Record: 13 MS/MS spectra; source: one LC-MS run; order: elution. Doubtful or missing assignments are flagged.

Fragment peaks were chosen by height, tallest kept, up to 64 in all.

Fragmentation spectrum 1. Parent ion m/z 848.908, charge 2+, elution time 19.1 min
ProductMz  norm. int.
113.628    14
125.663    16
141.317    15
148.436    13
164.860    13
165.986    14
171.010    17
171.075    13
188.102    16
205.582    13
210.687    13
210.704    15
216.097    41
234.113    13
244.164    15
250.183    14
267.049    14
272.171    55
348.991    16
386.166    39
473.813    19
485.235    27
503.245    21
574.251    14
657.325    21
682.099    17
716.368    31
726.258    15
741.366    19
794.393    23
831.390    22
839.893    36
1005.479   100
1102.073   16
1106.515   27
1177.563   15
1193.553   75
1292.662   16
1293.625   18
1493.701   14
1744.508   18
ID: NTSTVSTPNHQQEPR picked at isotope +1
Reliability: 99%
PTMs: none
Molecular formula: C68H110N24O27
Monoisotopic mass: 1694.7972 Da
Precursor neutral mass: 1695.801 Da (M+1 peak)
Peak identities: a2 at 188.102, b2 at 216.097, y2 at 272.171, b4-H2O at 386.166, b5-H2O at 485.235, b5 at 503.245, y5 at 657.325, y6 at 794.393, parent-NH3++ at 839.893, y8 at 1005.479, y9 at 1106.515, y10 at 1193.553

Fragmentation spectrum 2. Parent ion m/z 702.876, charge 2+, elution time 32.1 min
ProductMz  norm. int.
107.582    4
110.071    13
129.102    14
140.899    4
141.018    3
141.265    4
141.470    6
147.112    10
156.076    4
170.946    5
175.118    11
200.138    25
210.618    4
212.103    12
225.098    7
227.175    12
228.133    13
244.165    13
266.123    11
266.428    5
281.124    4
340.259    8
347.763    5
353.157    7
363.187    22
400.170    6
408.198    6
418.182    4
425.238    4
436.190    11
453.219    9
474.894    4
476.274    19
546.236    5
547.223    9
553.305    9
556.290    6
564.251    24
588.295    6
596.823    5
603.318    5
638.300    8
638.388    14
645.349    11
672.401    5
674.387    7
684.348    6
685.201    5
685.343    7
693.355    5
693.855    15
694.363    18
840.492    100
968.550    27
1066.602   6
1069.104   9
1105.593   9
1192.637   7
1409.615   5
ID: NPSHQPAPISVTR picked at isotope +1
Reliability: 99%
PTMs: none
Molecular formula: C60H98N20O19
Monoisotopic mass: 1402.7317 Da
Precursor neutral mass: 1403.737 Da (M+1 peak)
Peak identities: immonium H at 110.071, y1 at 175.118, b2 at 212.103, int(SH) at 225.098, int(HQ) at 266.123, b3-H2O at 281.124, int(SHQ) at 353.157, a4 at 408.198, b4-H2O at 418.182, b4 at 436.190, b5-H2O at 546.236, b5-NH3 at 547.223, y10++ at 553.305, b5 at 564.251, y11++ at 596.823, y12++ at 645.349, y6 at 672.401, parent-NH3++ at 693.855, parent-NH3++ M+1 at 694.363, y8 at 840.492, y9 at 968.550, y11 at 1192.637

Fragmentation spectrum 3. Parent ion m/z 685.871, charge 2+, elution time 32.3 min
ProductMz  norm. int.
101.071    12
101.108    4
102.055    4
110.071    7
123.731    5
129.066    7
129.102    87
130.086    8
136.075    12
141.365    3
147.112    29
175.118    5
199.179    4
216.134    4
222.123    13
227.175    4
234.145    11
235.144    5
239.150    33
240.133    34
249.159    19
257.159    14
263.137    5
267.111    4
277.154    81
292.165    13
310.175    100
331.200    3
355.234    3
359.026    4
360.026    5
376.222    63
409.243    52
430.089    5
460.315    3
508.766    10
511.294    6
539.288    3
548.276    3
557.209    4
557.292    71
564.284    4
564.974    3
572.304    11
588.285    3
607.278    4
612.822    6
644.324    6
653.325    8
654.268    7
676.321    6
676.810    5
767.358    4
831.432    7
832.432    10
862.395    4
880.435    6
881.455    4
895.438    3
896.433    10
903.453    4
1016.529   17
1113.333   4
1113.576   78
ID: KQPPESQDLLSK picked at isotope +1
Reliability: 80%
Precursor neutral mass: 1369.727 Da (M+1 peak)
Peak identities: immonium Q at 101.071, a1 at 101.108, immonium E at 102.055, y1-H2O at 129.102, y1-NH3 at 130.086, y1 at 147.112, y2-H2O at 216.134, y2 at 234.145, b2-H2O at 239.150, b2-NH3 at 240.133, b2 at 257.159, y4 at 460.315, y9++ at 508.766, y10++ at 557.292, int(PPESQD) at 654.268, y9 at 1016.529, y10 at 1113.576

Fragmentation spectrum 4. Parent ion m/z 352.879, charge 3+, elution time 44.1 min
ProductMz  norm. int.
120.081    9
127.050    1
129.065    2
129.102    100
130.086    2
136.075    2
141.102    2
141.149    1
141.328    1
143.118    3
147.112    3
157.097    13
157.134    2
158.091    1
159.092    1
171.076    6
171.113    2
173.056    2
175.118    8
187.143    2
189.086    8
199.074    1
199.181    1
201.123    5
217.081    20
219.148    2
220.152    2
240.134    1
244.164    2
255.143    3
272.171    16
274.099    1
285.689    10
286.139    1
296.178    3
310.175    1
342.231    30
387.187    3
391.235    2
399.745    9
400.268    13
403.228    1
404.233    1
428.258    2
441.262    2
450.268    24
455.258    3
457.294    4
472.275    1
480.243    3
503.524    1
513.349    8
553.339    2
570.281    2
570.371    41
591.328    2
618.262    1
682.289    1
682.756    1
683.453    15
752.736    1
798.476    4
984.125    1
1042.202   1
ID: GVTDLGLKPR picked at isotope +1
Reliability: 99%
PTMs: none
Molecular formula: C46H82N14O14
Monoisotopic mass: 1054.6135 Da
Precursor neutral mass: 1055.615 Da (M+1 peak)
Peak identities: a2 at 129.102, int(LG-CO) at 143.118, b2 at 157.097, y1-NH3 at 158.091, int(LG) at 171.113, y1 at 175.118, int(TD-CO) at 189.086, int(VT) at 201.123, int(TD) at 217.081, b3-H2O at 240.134, y2-NH3 at 255.143, y2 at 272.171, y5++ at 285.689, int(DLG) at 286.139, y6++ at 342.231, int(TDLG) at 387.187, y7-NH3++ at 391.235, y7++ at 399.745, y3 at 400.268, y8++ at 450.268, y4 at 513.349, y5-NH3 at 553.339, y5 at 570.371, y6 at 683.453, y7 at 798.476

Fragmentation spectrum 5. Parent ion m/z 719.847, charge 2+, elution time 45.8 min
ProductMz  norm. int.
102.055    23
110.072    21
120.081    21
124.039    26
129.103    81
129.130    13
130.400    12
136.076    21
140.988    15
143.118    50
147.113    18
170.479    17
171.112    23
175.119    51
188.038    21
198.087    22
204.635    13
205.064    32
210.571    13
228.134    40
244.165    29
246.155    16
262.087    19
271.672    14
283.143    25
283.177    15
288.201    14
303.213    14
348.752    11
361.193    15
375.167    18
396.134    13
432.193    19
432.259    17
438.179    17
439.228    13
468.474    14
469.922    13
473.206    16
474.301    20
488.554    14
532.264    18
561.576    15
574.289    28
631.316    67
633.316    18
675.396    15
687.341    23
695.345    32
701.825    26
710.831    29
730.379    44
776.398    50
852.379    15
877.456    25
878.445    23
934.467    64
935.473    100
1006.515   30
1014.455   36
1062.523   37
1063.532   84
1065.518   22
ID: AVGM(ox)GAGFVGQEAAR picked at isotope +2
Reliability: 90%
PTMs: oxidation on M4
Molecular formula: C60H97N19O20S
Monoisotopic mass: 1435.6878 Da
Precursor neutral mass: 1437.679 Da (M+2 peak)
Peak identities: immonium E at 102.055, immonium F at 120.081, a2 at 143.118, b2 at 171.112, y1 at 175.119, b3 at 228.134, y2 at 246.155, int(GM(ox)G) at 262.087, b4 at 375.167, b5 at 432.193, y8++ at 439.228, y5 at 574.289, y6 at 631.316, y7 at 730.379, y8 at 877.456, y9 at 934.467, y9 M+1 at 935.473, y11 at 1062.523, y11 M+1 at 1063.532

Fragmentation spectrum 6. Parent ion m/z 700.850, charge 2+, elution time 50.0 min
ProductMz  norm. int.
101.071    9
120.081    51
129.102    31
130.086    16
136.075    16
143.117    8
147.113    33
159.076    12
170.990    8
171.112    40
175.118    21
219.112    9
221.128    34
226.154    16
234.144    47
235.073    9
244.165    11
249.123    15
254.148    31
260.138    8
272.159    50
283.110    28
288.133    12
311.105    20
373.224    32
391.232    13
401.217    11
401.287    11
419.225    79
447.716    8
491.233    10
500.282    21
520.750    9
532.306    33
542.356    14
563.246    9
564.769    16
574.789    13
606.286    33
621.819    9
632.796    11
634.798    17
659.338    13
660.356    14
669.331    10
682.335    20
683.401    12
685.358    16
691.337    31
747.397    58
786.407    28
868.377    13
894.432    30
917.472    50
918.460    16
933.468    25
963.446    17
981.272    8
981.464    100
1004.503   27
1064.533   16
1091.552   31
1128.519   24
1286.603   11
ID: LGTFSM(ox)SQLGQSK picked at isotope +1
Reliability: 99%
PTMs: oxidation on M6
Molecular formula: C59H98N16O21S
Monoisotopic mass: 1398.6813 Da
Precursor neutral mass: 1399.685 Da (M+1 peak)
Peak identities: immonium Q at 101.071, immonium F at 120.081, y1-H2O at 129.102, y1-NH3 at 130.086, a2 at 143.117, y1 at 147.113, int(GT) at 159.076, b2 at 171.112, int(TF-CO) at 221.128, y2 at 234.144, int(SM(ox)) at 235.073, a3 at 244.165, int(TF) at 249.123, b3-H2O at 254.148, b3 at 272.159, a4 at 391.232, b4-H2O at 401.217, b4 at 419.225, y8++ at 447.716, y9++ at 491.233, y5 at 532.306, y10++ at 564.769, y11-H2O++ at 606.286, y12-H2O++ at 634.798, y6 at 660.356, parent-H2O++ at 691.337, y7 at 747.397, b8 at 868.377, y8 at 894.432, b9-CH4SO at 917.472, b9-H2O at 963.446, b9 at 981.464, y10-CH4SO at 1064.533, y10 at 1128.519, y12 at 1286.603

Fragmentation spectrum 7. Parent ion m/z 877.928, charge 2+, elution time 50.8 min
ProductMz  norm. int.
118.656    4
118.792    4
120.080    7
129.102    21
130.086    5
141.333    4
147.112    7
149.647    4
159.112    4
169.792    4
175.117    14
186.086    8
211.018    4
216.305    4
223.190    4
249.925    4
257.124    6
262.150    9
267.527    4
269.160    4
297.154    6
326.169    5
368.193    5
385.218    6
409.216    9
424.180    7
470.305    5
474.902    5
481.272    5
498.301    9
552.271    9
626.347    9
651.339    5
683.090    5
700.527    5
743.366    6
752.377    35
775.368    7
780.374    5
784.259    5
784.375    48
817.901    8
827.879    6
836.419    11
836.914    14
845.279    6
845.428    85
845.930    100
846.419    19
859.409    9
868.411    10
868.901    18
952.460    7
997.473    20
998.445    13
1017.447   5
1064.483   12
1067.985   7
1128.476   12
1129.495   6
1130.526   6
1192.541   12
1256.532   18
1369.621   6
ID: KANALQSNM(ox)ELEFSR picked at isotope +1
Reliability: 95%
PTMs: oxidation on M9
Molecular formula: C73H120N22O26S
Monoisotopic mass: 1752.8465 Da
Precursor neutral mass: 1753.841 Da (M+1 peak)
Peak identities: immonium F at 120.080, y1 at 175.117, y2 at 262.150, b3-NH3 at 297.154, b4-NH3 at 368.193, b4 at 385.218, y3 at 409.216, a5 at 470.305, b5-NH3 at 481.272, b5 at 498.301, b6 at 626.347, y5 at 651.339, y6 at 780.374, parent-CH4SO++ at 845.428, parent-CH4SO++ M+1 at 845.930, parent-H2O++ at 868.411, parent-NH3++ at 868.901, y9 at 1128.476, y10 at 1256.532, y11 at 1369.621

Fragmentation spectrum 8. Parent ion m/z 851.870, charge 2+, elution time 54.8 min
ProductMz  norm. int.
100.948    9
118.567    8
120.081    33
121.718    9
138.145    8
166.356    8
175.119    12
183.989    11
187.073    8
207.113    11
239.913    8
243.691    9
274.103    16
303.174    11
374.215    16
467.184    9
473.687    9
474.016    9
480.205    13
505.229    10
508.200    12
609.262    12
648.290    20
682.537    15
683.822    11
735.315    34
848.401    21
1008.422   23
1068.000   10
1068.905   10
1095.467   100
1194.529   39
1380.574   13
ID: FSSGEVSC(cam)LSNC(cam)AQR picked at isotope +1
Reliability: 99%
PTMs: carbamidomethylation on C8 and carbamidomethylation on C12
Molecular formula: C67H108N22O26S2
Monoisotopic mass: 1700.7247 Da
Precursor neutral mass: 1701.725 Da (M+1 peak)
Peak identities: immonium F at 120.081, y1 at 175.119, a2 at 207.113, int(SGE) at 274.103, y2 at 303.174, y3 at 374.215, a5 at 480.205, b5 at 508.200, y5 at 648.290, y6 at 735.315, y7 at 848.401, y8 at 1008.422, y9 at 1095.467, y10 at 1194.529, y12 at 1380.574

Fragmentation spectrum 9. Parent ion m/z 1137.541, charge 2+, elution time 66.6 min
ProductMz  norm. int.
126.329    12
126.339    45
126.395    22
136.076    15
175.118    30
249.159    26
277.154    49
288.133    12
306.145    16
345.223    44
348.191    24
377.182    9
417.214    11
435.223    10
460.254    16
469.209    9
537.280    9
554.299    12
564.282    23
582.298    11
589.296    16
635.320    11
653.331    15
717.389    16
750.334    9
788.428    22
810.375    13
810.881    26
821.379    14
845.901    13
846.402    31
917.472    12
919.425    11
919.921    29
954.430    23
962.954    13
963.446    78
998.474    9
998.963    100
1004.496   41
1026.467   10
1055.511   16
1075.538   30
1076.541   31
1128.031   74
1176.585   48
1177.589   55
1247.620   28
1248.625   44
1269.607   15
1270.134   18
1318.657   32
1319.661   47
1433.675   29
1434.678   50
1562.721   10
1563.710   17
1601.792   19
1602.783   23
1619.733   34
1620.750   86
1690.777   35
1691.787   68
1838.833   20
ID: YLASFAGEDAATASEAKEDAVR picked at isotope +2
Reliability: 99%
PTMs: none
Molecular formula: C97H150N26O37
Monoisotopic mass: 2271.0655 Da
Precursor neutral mass: 2273.067 Da (M+2 peak)
Peak identities: immonium Y at 136.076, y1 at 175.118, a2 at 249.159, b2 at 277.154, int(ASF-H2O) at 288.133, int(ASF) at 306.145, y3 at 345.223, b3 at 348.191, int(ASFA) at 377.182, b4-H2O at 417.214, b4 at 435.223, y4 at 460.254, a5 at 554.299, b5-H2O at 564.282, b5 at 582.298, y5 at 589.296, b6-H2O at 635.320, b6 at 653.331, y6 at 717.389, y7 at 788.428, y16++ at 810.375, y16++ M+1 at 810.881, b8-H2O at 821.379, y17++ at 845.901, y17++ M+1 at 846.402, y8 at 917.472, y18++ at 919.425, y18++ M+1 at 919.921, b9 at 954.430, y19++ at 962.954, y20++ at 998.474, y9 at 1004.496, y10 at 1075.538, y10 M+1 at 1076.541, parent-NH3++ at 1128.031, y11 at 1176.585, y11 M+1 at 1177.589, y12 at 1247.620, y12 M+1 at 1248.625, y13 at 1318.657, y13 M+1 at 1319.661, y14 at 1433.675, y14 M+1 at 1434.678, y15 at 1562.721, y16 at 1619.733, y16 M+1 at 1620.750, y17 at 1690.777, y17 M+1 at 1691.787

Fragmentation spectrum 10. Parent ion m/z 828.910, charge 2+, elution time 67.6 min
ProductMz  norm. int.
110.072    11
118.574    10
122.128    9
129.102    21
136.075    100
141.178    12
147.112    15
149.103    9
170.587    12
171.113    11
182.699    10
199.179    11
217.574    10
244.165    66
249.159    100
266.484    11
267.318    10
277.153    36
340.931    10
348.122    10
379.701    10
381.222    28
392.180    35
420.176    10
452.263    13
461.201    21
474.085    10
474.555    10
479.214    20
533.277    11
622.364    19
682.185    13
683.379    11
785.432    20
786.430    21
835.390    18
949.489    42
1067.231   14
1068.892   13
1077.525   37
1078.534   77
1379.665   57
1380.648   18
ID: YLDSVEYYAVAHPK picked at isotope +2
Reliability: 99%
PTMs: none
Molecular formula: C78H111N17O23
Monoisotopic mass: 1653.8039 Da
Precursor neutral mass: 1655.805 Da (M+2 peak)
Peak identities: immonium H at 110.072, y1-H2O at 129.102, immonium Y at 136.075, y1 at 147.112, int(AV) at 171.113, y2 at 244.165, a2 at 249.159, b2 at 277.153, y3 at 381.222, b3 at 392.180, y4 at 452.263, b4-H2O at 461.201, b4 at 479.214, y6 at 622.364, y7 at 785.432, y7 M+1 at 786.430, y9 at 1077.525, y9 M+1 at 1078.534

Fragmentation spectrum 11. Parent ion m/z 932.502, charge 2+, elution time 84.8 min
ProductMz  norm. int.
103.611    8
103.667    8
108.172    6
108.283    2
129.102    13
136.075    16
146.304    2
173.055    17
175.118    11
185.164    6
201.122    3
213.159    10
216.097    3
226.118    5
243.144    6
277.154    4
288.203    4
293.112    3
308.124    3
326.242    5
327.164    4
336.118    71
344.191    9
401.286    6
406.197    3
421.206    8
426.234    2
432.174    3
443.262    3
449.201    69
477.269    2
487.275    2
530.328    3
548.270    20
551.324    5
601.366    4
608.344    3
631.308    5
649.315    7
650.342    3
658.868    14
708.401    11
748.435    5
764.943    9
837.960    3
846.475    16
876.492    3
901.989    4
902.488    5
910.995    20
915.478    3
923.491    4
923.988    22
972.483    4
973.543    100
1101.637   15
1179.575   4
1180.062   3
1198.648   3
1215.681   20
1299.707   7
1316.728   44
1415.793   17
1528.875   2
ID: (carb)-EYLVTNKPQFAEIIR
Reliability: 90%
PTMs: carbamylation on the N-terminus
Molecular formula: C85H134N22O25
Monoisotopic mass: 1862.9890 Da
Precursor neutral mass: 1862.989 Da
Peak identities: immonium Y at 136.075, b1 at 173.055, y1 at 175.118, int(LV-CO) at 185.164, int(VT) at 201.122, int(LV) at 213.159, int(TN) at 216.097, int(PQ) at 226.118, int(NK) at 243.144, int(YL) at 277.154, y2 at 288.203, a2 at 308.124, b2 at 336.118, int(TNK) at 344.191, y3 at 401.286, a3 at 421.206, int(VTNK) at 443.262, b3 at 449.201, int(YLVT) at 477.269, y8++ at 487.275, y4 at 530.328, b4 at 548.270, y9++ at 551.324, y5 at 601.366, y10++ at 608.344, b5-H2O at 631.308, b5 at 649.315, y11++ at 658.868, y12++ at 708.401, y6 at 748.435, y13++ at 764.943, y14-NH3++ at 837.960, y14++ at 846.475, y7 at 876.492, parent-H2O++ at 923.491, parent-NH3++ at 923.988, y8 at 973.543, y9 at 1101.637, y10-NH3 at 1198.648, y10 at 1215.681, y11-NH3 at 1299.707, y11 at 1316.728, y12 at 1415.793, y13 at 1528.875

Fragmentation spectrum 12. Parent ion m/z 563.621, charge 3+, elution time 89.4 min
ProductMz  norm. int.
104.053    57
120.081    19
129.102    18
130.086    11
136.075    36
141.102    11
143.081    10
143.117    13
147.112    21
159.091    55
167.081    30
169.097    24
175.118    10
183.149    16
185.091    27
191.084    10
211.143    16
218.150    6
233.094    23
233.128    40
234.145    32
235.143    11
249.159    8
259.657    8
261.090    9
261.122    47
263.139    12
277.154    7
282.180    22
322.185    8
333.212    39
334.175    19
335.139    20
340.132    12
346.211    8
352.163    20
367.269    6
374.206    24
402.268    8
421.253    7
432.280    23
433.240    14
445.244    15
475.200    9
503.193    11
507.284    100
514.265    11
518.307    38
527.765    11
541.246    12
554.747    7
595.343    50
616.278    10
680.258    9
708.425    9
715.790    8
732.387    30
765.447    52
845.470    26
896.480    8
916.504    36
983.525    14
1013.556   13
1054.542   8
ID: EMPYIASMGIYVVSK picked at isotope +1
Reliability: 99%
PTMs: none
Molecular formula: C77H122N16O22S2
Monoisotopic mass: 1686.8361 Da
Precursor neutral mass: 1687.841 Da (M+1 peak)
Peak identities: immonium M at 104.053, y1-H2O at 129.102, y1-NH3 at 130.086, immonium Y at 136.075, y1 at 147.112, a2 at 233.094, y2 at 234.145, b2 at 261.090, y3 at 333.212, int(GIY) at 334.175, b3-H2O at 340.132, int(PYI) at 374.206, y4 at 432.280, int(GIYV) at 433.240, int(PYIA) at 445.244, b4-H2O at 503.193, y5 at 595.343, b5-H2O at 616.278, y6 at 708.425, y7 at 765.447, y8 at 896.480, y9 at 983.525

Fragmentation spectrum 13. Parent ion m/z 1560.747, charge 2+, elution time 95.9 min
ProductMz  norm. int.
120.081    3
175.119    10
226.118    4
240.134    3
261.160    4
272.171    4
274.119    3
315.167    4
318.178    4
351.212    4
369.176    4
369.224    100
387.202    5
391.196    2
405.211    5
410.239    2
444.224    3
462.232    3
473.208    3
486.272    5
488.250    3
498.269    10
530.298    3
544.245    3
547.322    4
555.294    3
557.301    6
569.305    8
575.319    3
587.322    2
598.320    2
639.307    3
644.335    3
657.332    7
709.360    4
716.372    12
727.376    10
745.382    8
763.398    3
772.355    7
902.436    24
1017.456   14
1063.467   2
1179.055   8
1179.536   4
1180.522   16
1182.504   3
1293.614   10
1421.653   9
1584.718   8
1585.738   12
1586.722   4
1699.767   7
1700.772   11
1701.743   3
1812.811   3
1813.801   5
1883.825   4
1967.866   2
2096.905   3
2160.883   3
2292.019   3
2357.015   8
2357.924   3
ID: LFGSVASTPVEM(ox)ALDYQLYDGEFAEPPR picked at isotope +2
Reliability: 98%
PTMs: oxidation on M12
Molecular formula: C141H208N32O46S
Monoisotopic mass: 3117.4641 Da
Precursor neutral mass: 3119.479 Da (M+2 peak)
Peak identities: immonium F at 120.081, y1 at 175.119, b2 at 261.160, y2 at 272.171, int(GSVA) at 315.167, b3 at 318.178, y3-H2O at 351.212, y3 at 369.224, b4-H2O at 387.202, int(FGSV) at 391.196, b4 at 405.211, int(PVEM(ox)) at 473.208, b5-H2O at 486.272, y4 at 498.269, int(PVEM(ox)A) at 544.245, a6 at 547.322, b6-H2O at 557.301, y5 at 569.305, b6 at 575.319, b7-H2O at 644.335, y6 at 716.372, b8-H2O at 745.382, b8 at 763.398, y8 at 902.436, y9 at 1017.456, y10 at 1180.522, y11 at 1293.614, y12 at 1421.653, y13 at 1584.718, y14 at 1699.767, y14 M+1 at 1700.772, y15 at 1812.811, y15 M+1 at 1813.801

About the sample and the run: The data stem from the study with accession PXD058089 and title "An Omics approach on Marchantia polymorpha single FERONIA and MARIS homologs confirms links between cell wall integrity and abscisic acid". Taxon: Marchantia polymorpha. Sample details: run type: fraction series; material: thallus with rhizoids; pooled conditions: Tak-1, Tak-2, Mpfer-1, Mpmri-1; extract: strong cation exchange fractionation; fraction: SCX fraction 7. Proteins were digested with trypsin. How were the spectra acquired? On Q Exactive Plus, using HCD.